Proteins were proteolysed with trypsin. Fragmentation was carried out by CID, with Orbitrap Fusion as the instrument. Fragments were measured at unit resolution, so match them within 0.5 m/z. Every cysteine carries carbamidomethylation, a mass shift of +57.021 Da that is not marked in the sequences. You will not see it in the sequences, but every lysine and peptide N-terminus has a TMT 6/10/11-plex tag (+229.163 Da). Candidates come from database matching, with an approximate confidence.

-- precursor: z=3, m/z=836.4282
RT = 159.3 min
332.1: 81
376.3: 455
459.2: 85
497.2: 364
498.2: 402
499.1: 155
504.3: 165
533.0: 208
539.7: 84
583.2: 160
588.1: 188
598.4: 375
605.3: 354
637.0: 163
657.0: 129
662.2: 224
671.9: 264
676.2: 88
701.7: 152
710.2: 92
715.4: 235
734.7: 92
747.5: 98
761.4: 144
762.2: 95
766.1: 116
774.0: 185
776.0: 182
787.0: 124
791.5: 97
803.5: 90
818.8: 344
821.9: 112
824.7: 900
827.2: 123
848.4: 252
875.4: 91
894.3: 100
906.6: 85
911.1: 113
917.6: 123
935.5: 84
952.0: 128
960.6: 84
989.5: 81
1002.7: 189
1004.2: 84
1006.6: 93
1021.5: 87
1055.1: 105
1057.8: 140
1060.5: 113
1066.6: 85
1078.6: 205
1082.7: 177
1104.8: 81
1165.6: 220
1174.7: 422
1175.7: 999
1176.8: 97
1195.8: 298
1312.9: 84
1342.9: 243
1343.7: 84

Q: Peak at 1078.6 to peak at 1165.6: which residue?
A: They sit 87.0 apart, and that matches serine (S) (residue mass 87.0).

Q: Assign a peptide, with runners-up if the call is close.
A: ISDFGVSFLFSGDDDATQK, almost certain

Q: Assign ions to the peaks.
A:
m/z 376.3: y1
m/z 504.3: y2
m/z 598.4: b9++
m/z 605.3: y3
m/z 657.0: y10++
m/z 671.9: b10++
m/z 715.4: b11++
m/z 787.0: y12++
m/z 791.5: y5
m/z 906.6: y6
m/z 935.5: b7
m/z 952.0: b16++
m/z 1002.7: b17++
m/z 1021.5: y7
m/z 1060.5: y8-H2O
m/z 1066.6: b18++
m/z 1078.6: y8
m/z 1082.7: b8
m/z 1165.6: y9
m/z 1195.8: b9
m/z 1342.9: b10
m/z 1343.7: b10 iso1